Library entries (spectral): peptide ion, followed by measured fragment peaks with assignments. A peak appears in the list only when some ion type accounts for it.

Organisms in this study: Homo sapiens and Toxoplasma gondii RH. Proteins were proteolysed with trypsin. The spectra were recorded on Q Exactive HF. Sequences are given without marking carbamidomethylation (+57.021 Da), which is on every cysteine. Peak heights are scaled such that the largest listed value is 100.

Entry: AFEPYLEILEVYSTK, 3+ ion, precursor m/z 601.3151
#1 120.081(37) <Imm-F>
#2 136.076(8) <Imm-Y>
#3 191.118(14) <a2>
#4 219.113(7) <b2>
#5 248.160(7) <y2>
#6 335.192(18) <y3>
#7 498.254(46) <y4>
#8 503.247(27) <internal-EPYL>
#9 597.326(45) <y5>
#10 726.366(85) <y6>
#11 839.451(100) <y7>
Chance of being right: 0.99

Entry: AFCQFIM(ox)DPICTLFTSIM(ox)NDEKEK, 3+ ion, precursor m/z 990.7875
#1 289.097(14) <internal-CQ>
#2 379.143(11) <b3>
#3 436.166(14) <internal-FCQ>
#4 507.204(8) <b4>
#5 523.227(7) <internal-FIM(ox)D>
#6 533.299(10) <y4>
#7 654.273(19) <b5>
#8 762.365(24) <y6>
#9 845.404(31) <y7-64>
#10 866.407(13) <y14^2>
#11 909.399(39) <y7>
#12 939.468(30) <y16-64^2>
#13 958.484(9) <y8-64>
#14 971.471(57) <y16^2>
#15 1022.471(27) <y8>
#16 1045.520(45) <y9-64>
#17 1109.517(59) <y9>
#18 1146.566(58) <y10-64>
#19 1210.562(100) <y10>
#20 1293.636(79) <y11-64>
#21 1357.637(100) <y11>
#22 1470.711(33) <y12>
#23 1507.766(28) <y13-64>
#24 1571.754(48) <y13>
#25 1731.770(41) <y14>
Chance of being right: 0.99